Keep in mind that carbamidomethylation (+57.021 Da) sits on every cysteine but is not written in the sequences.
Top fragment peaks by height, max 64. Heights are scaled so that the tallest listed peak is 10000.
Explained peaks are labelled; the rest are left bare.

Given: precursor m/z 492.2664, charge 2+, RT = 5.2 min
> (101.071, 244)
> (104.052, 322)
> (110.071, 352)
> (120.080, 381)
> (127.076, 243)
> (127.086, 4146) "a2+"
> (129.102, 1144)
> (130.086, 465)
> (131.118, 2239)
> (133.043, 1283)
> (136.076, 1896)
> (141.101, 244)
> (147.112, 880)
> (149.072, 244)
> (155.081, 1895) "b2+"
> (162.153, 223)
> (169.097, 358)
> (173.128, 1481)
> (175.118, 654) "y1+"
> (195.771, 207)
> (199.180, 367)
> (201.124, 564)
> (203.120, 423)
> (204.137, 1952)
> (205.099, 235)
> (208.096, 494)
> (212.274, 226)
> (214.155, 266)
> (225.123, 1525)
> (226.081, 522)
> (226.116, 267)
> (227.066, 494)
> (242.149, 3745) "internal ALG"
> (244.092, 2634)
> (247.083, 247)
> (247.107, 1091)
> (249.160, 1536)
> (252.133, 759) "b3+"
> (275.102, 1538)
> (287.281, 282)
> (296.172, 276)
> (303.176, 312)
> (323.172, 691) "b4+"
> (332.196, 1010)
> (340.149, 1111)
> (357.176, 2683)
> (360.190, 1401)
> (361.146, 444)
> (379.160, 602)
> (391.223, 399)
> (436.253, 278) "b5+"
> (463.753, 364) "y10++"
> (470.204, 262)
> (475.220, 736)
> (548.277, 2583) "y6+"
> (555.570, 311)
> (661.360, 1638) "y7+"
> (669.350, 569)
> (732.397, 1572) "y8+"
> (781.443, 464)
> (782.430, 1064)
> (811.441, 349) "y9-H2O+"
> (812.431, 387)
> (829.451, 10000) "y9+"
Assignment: GPPALGTAGSR
How sure: 99%
Calculated monoisotopic mass: 982.5196 Da | Error: -1.4 ppm | Matched intensity: 42% | Bonds covered: 6 of 10 | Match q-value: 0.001 | Stretches of unproven order: G6-S10

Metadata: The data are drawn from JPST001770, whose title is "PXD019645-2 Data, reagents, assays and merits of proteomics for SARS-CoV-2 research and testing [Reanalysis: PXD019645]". Protease for the digest: trypsin. The instrument was Orbitrap Fusion Lumos.